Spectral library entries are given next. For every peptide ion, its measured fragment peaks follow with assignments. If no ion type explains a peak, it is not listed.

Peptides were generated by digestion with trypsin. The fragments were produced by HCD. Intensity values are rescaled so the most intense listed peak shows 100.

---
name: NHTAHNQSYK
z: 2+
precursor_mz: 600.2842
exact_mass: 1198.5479
msms:
  110.072: 44  # immonium H
  129.103: 64  # y1-H2O
  130.087: 28  # y1-NH3
  136.076: 24  # immonium Y
  147.113: 41  # y1
  224.115: 14  # a2
  235.083: 65  # b2-NH3
  252.110: 100  # b2
  292.169: 5  # y2-H2O
  310.177: 18  # y2
  335.150: 5  # b3-H2O
  336.134: 11  # b3-NH3
  353.157: 10  # b3
  388.684: 7  # y6(2+)
  397.210: 16  # y3
  402.181: 9  # b7(2+)
  406.181: 7  # b4-H2O
  424.196: 8  # b4
  436.693: 11  # b8-H2O(2+)
  445.697: 9  # b8(2+)
  534.255: 16  # y9-H2O(2+)
  543.262: 9  # y9(2+)
  561.256: 8  # b5
  591.773: 13  # precursor-NH3(2+)
  622.280: 5  # y5-NH3
  639.313: 25  # y5
  675.302: 7  # b6
  776.369: 27  # y6
  847.409: 27  # y7
  930.450: 14  # y8-H2O
  931.440: 9  # y8-NH3
  948.460: 43  # y8
Reliability: 99%

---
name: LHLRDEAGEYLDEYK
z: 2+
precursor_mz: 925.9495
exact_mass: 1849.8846
msms:
  110.072: 13  # immonium H
  129.103: 100  # y1-H2O
  130.087: 19  # y1-NH3
  136.076: 43  # immonium Y
  147.113: 35  # y1
  201.125: 4  # internal-LD-CO
  223.156: 4  # a2
  229.119: 8  # internal-LD
  245.078: 7  # internal-DE
  251.151: 19  # b2
  292.167: 5  # y2-H2O
  310.177: 44  # y2
  358.160: 6  # internal-LDE
  364.235: 4  # b3
  392.184: 4  # internal-YLD
  421.210: 16  # y3-H2O
  439.220: 14  # y3
  511.259: 17  # b9(2+)
  520.341: 3  # b4
  521.225: 3  # internal-EYLD
  536.236: 5  # y4-H2O
  554.248: 17  # y4
  592.791: 18  # b10(2+)
  635.371: 6  # b5
  649.332: 6  # b11(2+)
  650.310: 4  # y5-NH3
  667.334: 8  # y5
  706.845: 26  # b12(2+)
  764.406: 8  # b6
  771.369: 13  # b13(2+)
  830.393: 8  # y6
  835.446: 7  # b7
  869.408: 4  # y14(2+)
  892.468: 5  # b8
  916.945: 6  # precursor-H2O(2+)
  993.510: 5  # a9
  1021.509: 33  # b9
  1087.507: 3  # y9
  1156.578: 5  # a10
  1184.579: 19  # b10
  1269.666: 11  # a11
  1297.657: 11  # b11
  1412.687: 38  # b12
  1513.733: 5  # a13
  1541.729: 27  # b13
  1704.791: 5  # b14
Reliability: 99%